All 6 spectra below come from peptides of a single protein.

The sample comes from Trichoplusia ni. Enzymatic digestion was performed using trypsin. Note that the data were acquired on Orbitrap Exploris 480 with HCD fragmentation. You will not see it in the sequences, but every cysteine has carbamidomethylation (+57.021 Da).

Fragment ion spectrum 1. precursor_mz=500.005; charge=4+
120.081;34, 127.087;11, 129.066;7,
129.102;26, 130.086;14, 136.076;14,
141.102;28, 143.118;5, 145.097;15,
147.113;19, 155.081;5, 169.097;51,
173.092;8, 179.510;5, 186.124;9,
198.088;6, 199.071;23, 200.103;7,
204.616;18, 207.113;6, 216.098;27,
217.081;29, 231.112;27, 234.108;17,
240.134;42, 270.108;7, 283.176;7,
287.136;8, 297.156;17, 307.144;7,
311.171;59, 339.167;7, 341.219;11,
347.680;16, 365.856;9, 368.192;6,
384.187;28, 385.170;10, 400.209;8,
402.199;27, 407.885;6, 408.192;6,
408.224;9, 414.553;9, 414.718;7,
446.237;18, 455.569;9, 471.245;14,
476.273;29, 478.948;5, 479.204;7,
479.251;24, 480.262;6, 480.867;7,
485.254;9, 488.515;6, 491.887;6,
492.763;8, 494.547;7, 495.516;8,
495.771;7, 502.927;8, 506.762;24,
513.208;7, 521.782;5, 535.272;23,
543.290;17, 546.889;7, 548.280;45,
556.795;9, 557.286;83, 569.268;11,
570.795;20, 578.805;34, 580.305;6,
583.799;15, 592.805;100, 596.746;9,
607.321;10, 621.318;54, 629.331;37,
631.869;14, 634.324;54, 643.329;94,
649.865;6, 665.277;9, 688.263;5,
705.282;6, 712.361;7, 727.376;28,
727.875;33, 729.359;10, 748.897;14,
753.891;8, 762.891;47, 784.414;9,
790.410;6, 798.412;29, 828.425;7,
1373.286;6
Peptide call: DRIREEAAATATPAAAPAQS
Probability: 99%
Next best: nothing close
Peaks accounted for:
  234.108 y2
  402.199 y4
  712.361 y8
  400.209 b6 2+
  471.245 b8 2+
  506.762 b9 2+
  557.286 b10 2+
  592.805 b11 2+
  643.329 b12 2+
  727.376 b14 2+
  485.254 b14 3+
  762.891 b15 2+
  798.412 b16 2+
  216.098 y2-H2O
  217.081 y2-NH3
  287.136 y3-H2O
  384.187 y4-H2O
  385.170 y4-NH3
  368.192 b3-NH3
  548.280 b10-H2O 2+
  583.799 b11-H2O 2+
  634.324 b12-H2O 2+
  753.891 b15-H2O 2+
  240.134 PAA internal
  297.156 PAQ internal
  311.171 PAAA internal
  408.224 PAAAP internal
  727.875 b14 2+ M+1

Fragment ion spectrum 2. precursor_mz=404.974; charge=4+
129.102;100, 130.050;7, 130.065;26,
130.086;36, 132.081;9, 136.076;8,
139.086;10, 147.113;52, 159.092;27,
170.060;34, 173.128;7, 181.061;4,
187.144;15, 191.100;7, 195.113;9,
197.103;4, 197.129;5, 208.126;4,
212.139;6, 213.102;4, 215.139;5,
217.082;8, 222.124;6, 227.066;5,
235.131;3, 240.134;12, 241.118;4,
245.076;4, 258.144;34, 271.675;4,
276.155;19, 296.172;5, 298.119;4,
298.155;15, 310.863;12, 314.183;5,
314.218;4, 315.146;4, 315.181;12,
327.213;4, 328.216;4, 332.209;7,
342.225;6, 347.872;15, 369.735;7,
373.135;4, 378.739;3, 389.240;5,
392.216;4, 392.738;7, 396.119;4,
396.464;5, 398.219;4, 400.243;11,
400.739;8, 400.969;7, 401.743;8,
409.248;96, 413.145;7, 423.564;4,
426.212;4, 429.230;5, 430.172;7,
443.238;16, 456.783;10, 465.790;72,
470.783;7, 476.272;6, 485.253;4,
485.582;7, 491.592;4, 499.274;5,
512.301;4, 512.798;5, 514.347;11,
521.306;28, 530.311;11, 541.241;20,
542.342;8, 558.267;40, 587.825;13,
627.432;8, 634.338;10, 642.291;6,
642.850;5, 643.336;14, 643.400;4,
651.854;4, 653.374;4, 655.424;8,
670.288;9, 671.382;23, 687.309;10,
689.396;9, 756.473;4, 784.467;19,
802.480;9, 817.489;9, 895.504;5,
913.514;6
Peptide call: KWQDELGRKSIEK
Probability: 99%
Next best: nothing close
Peaks accounted for:
  147.113 y1
  276.155 y2
  389.240 y3
  476.272 y4
  817.489 y7
  409.248 y7 2+
  465.790 y8 2+
  310.863 y8 3+
  530.311 y9 2+
  587.825 y10 2+
  392.216 y10 3+
  651.854 y11 2+
  315.181 b2
  443.238 b3
  222.124 b3 2+
  558.267 b4
  687.309 b5
  129.102 y1-H2O
  130.086 y1-NH3
  258.144 y2-H2O
  400.243 y7-H2O 2+
  400.739 y7-NH3 2+
  456.783 y8-H2O 2+
  521.306 y9-H2O 2+
  642.850 y11-H2O 2+
  643.336 y11-NH3 2+
  298.155 b2-NH3
  426.212 b3-NH3
  541.241 b4-NH3
  670.288 b5-NH3
  217.082 DE-CO internal
  227.066 DE-H2O internal
  245.076 DE internal
  315.146 WQ internal
  327.213 LGR internal
  342.225 GRK internal
  373.135 QDE internal
  430.172 WQD internal
  159.092 W immonium

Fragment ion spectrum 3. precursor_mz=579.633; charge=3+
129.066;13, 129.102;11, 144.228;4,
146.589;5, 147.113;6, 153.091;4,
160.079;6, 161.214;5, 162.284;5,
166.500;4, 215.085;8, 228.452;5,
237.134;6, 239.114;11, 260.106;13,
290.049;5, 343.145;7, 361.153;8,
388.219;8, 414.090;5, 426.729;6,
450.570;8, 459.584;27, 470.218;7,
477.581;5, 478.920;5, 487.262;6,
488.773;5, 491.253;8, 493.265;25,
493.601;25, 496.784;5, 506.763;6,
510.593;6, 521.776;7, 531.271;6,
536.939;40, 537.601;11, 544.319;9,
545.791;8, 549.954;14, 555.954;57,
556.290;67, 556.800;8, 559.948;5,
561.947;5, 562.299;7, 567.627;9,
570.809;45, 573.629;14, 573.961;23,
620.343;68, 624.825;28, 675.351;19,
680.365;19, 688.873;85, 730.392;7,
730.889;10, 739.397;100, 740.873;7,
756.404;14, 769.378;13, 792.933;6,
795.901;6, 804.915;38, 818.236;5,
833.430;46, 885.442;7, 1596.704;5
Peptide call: AGMTHVVREPDRPGSK
Probability: 99%
Next best: nothing close
Peaks accounted for:
  147.113 y1
  388.219 y4
  544.319 y5
  756.404 y7
  885.442 y8
  570.809 y10 2+
  620.343 y11 2+
  688.873 y12 2+
  739.397 y13 2+
  493.265 y13 3+
  804.915 y14 2+
  833.430 y15 2+
  555.954 y15 3+
  129.066 b2
  260.106 b3
  361.153 b4
  426.729 b8 2+
  491.253 b9 2+
  795.901 b15 2+
  129.102 y1-H2O
  562.299 y10-NH3 2+
  680.365 y12-NH3 2+
  730.392 y13-H2O 2+
  730.889 y13-NH3 2+
  343.145 b4-H2O
  573.629 precursor-H2O 3+
  573.961 precursor-NH3 3+
  237.134 HV internal
  239.114 TH internal
  493.601 y13 3+ M+1
  556.290 y15 3+ M+1

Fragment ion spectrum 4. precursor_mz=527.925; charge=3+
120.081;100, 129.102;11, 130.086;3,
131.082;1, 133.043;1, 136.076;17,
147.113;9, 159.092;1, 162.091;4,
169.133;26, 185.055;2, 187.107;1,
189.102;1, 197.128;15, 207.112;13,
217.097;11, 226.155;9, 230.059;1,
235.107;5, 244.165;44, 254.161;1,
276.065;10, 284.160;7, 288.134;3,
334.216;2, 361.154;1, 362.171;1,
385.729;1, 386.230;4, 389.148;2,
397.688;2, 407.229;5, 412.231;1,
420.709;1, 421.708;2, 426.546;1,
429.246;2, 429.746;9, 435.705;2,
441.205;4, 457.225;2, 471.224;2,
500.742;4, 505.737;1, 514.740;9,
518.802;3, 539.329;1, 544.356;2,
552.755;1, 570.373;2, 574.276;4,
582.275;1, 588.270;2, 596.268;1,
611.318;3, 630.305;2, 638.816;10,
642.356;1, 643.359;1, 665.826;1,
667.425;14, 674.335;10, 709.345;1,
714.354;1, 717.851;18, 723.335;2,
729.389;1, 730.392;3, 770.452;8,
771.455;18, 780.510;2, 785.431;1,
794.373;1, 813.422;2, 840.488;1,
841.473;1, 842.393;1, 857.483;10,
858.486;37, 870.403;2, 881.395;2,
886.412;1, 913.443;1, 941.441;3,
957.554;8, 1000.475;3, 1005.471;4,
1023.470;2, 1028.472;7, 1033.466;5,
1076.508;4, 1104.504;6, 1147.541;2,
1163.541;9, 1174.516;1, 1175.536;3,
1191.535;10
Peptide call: FSAPRHGSMGFYPK
Probability: 99%
Next best: nothing close
Peaks accounted for:
  147.113 y1
  244.165 y2
  407.229 y3
  611.318 y5
  886.412 y8
  1023.470 y9
  638.816 y11 2+
  674.335 y12 2+
  717.851 y13 2+
  235.107 b2
  420.709 b8 2+
  1028.472 b10
  514.740 b10 2+
  1175.536 b11
  588.270 b11 2+
  129.102 y1-H2O
  130.086 y1-NH3
  226.155 y2-H2O
  630.305 y11-NH3 2+
  665.826 y12-NH3 2+
  217.097 b2-H2O
  288.134 b3-H2O
  505.737 b10-H2O 2+
  207.112 a2
  1000.475 a10
  1147.541 a11
  254.161 PR internal
  412.231 SAPR internal
  120.081 F immonium
  136.076 Y immonium

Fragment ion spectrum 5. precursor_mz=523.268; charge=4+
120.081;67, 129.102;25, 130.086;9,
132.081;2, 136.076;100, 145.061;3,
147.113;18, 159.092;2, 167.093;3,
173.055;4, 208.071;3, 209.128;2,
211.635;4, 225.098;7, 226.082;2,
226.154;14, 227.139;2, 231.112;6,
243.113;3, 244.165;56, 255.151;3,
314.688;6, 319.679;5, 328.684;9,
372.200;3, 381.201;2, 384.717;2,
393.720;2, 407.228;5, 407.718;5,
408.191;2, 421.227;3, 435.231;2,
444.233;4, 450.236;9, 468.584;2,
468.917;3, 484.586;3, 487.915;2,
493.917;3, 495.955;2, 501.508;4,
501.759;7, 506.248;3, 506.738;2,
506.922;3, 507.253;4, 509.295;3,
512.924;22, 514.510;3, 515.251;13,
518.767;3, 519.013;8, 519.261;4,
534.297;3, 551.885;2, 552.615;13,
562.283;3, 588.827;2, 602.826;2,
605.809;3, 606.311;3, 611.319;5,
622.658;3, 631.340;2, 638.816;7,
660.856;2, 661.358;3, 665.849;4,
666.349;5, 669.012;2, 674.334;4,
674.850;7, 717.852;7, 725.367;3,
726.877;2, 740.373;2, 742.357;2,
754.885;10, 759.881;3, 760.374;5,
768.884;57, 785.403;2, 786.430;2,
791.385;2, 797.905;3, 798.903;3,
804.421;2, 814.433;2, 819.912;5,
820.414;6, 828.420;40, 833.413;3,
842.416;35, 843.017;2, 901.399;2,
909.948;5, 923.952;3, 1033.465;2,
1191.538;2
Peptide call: SHRKFSAPRHGSMGFYPK
Probability: 99%
Next best: nothing close
Peaks accounted for:
  147.113 y1
  244.165 y2
  407.228 y3
  611.319 y5
  742.357 y6
  638.816 y11 2+
  674.334 y12 2+
  717.852 y13 2+
  791.385 y14 2+
  622.658 y16 3+
  501.508 y17 4+
  225.098 b2
  381.201 b3
  509.295 b4
  255.151 b4 2+
  328.684 b5 2+
  372.200 b6 2+
  814.433 b7
  407.718 b7 2+
  534.297 b9 2+
  602.826 b10 2+
  631.340 b11 2+
  421.227 b11 3+
  674.850 b12 2+
  450.236 b12 3+
  740.373 b13 2+
  493.917 b13 3+
  768.884 b14 2+
  512.924 b14 3+
  842.416 b15 2+
  923.952 b16 2+
  129.102 y1-H2O
  130.086 y1-NH3
  226.154 y2-H2O
  227.139 y2-NH3
  319.679 b5-H2O 2+
  665.849 b12-H2O 2+
  759.881 b14-H2O 2+
  760.374 b14-NH3 2+
  833.413 b15-H2O 2+
  518.767 precursor-H2O 4+
  519.013 precursor-NH3 4+
  145.061 GS internal
  408.191 FYP internal
  120.081 F immonium
  136.076 Y immonium
  501.759 y17 4+ M+1
  519.261 precursor-NH3 4+ M+1
  666.349 b12-H2O 2+ M+1

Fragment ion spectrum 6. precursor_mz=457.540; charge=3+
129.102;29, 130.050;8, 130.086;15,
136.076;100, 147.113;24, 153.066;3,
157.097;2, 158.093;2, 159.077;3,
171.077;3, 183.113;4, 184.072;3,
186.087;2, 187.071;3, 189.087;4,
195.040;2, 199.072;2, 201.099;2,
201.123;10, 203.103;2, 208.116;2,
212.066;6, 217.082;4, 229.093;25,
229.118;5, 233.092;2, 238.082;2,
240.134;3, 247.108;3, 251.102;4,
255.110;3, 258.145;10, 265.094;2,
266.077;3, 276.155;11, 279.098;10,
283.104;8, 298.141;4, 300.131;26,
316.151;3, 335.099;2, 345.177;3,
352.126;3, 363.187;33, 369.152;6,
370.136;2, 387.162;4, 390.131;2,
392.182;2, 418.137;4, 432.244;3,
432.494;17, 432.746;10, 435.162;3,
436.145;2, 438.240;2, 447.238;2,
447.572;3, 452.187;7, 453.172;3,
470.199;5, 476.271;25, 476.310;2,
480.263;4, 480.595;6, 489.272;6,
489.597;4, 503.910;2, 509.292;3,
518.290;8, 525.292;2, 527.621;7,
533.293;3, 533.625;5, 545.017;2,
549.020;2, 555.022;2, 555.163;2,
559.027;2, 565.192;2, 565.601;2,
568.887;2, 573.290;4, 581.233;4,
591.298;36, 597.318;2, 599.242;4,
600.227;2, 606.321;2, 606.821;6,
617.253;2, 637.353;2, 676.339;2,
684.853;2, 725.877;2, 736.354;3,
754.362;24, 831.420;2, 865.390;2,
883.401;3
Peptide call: NNASTEYDLSEK
Probability: 99%
Next best: nothing close
Peaks accounted for:
  147.113 y1
  276.155 y2
  363.187 y3
  476.271 y4
  591.298 y5
  754.362 y6
  883.401 y7
  229.093 b2
  300.131 b3
  387.162 b4
  617.253 b6
  129.102 y1-H2O
  130.086 y1-NH3
  258.145 y2-H2O
  345.177 y3-H2O
  573.290 y5-H2O
  736.354 y6-H2O
  865.390 y7-H2O
  212.066 b2-NH3
  283.104 b3-NH3
  369.152 b4-H2O
  370.136 b4-NH3
  470.199 b5-H2O
  599.242 b6-H2O
  600.227 b6-NH3
  201.099 a2
  158.093 NA-CO internal
  159.077 AS internal
  171.077 ST-H2O internal
  183.113 LS-H2O internal
  186.087 NA internal
  189.087 ST internal
  199.072 SE-H2O internal
  201.123 LS internal
  217.082 SE internal
  229.118 DL internal
  251.102 YD-CO internal
  279.098 YD internal
  298.141 DLS-H2O internal
  316.151 DLS internal
  392.182 YDL internal
  136.076 Y immonium

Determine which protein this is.
60S ribosomal protein L3 (LOC113506956, A0A7E5WYP5).

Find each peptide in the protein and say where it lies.
SHRKFSAPRHGSMGFYPK (2-19), FSAPRHGSMGFYPK (6-19), AGMTHVVREPDRPGSK (51-66), KWQDELGRKSIEK (136-148), NNASTEYDLSEK (301-312), DRIREEAAATATPAAAPAQS (395-414).

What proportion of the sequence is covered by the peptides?
They cover 79 of 414 residues (19%).